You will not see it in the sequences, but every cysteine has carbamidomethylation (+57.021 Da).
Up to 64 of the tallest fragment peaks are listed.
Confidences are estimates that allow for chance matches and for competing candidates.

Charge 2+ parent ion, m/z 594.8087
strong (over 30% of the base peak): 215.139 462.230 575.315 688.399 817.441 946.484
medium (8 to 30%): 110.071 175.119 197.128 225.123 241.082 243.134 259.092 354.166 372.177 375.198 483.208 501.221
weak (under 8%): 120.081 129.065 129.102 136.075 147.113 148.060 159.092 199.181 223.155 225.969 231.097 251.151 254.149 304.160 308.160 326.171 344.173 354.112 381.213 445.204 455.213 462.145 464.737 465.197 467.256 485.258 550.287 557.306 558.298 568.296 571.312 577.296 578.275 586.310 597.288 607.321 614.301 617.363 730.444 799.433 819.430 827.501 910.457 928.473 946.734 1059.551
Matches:
- ELEEILSAER (prob. 99%)
Theoretical neutral mass: 1187.6034 Da
Intensity explained: 82%
Bond coverage: 8 of 9
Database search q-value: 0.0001
Measured neutral mass: 1187.603 Da
Order not shown by the fragments: E1-L2
Fragment annotation: y1 at 175.119, a2 at 215.139, b2-H2O at 225.123, internal-EE-CO at 231.097, internal-EE-H2O at 241.082, b2 at 243.134, internal-EE at 259.092, y2 at 304.160, b3-H2O at 354.166, b3 at 372.177, y3 at 375.198, y4-NH3 at 445.204, y4 at 462.230, y8-H2O++ at 464.737, b4-H2O at 483.208, internal-LEEI at 485.258, b4 at 501.221, y5-H2O at 557.306, y5 at 575.315, a5 at 586.310, b5 at 614.301, y6 at 688.399, y7-H2O at 799.433, y7 at 817.441, y8-H2O at 928.473, y8 at 946.484
Apparently also in the isolation window: HLEINPDHPIVETLR, 3+, precursor 594.99. Ions: b2 at 251.151, b5 at 607.321, y5 at 617.363, y6 at 730.444, y7 at 827.501

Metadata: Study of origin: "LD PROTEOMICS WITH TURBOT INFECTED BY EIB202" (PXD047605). Taxonomy: Scophthalmus maximus. The proteins had been digested by trypsin. Data were collected with HCD fragmentation on Q Exactive HF.